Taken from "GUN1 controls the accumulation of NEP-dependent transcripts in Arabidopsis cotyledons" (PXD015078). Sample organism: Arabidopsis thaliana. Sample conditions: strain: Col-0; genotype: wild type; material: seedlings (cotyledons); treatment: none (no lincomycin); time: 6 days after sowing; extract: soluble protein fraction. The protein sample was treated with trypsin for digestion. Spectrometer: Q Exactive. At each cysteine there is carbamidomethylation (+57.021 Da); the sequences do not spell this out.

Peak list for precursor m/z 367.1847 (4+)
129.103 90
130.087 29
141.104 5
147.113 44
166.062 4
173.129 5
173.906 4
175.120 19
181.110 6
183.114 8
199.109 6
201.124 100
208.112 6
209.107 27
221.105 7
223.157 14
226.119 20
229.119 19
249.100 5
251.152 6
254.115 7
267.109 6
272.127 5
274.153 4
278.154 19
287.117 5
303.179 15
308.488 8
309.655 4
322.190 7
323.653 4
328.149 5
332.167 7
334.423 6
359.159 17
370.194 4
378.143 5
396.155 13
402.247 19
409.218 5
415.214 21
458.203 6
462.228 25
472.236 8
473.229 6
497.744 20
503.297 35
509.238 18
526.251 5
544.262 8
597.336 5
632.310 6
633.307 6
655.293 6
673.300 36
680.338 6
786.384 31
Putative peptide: DKDLAHIEEHMK 99%
PTMs: none
Elemental formula: C62H100N18O21S
Precursor mass error: +4.5 ppm
Backbone bonds with an ion: 9 of 11
Order not shown by the fragments: D1-D3
Assigned peaks: 129.10 is y1-H2O, 130.09 is y1-NH3, 147.11 is y1, 208.11 is y3^2, 226.12 is b2-H2O, 278.15 is y2, 308.49 is y7^3, 322.19 is int LAH, 328.15 is y5-H2O^2, 332.17 is y8^3, 359.16 is b3, 378.14 is int EEH-H2O, 396.16 is int EEH, 415.21 is y3, 462.23 is y7^2, 472.24 is b4, 497.74 is y8^2, 509.24 is int HIEE, 526.25 is b9^2, 544.26 is y4, 655.29 is y5-H2O, 673.30 is y5, 680.34 is b6, 786.38 is y6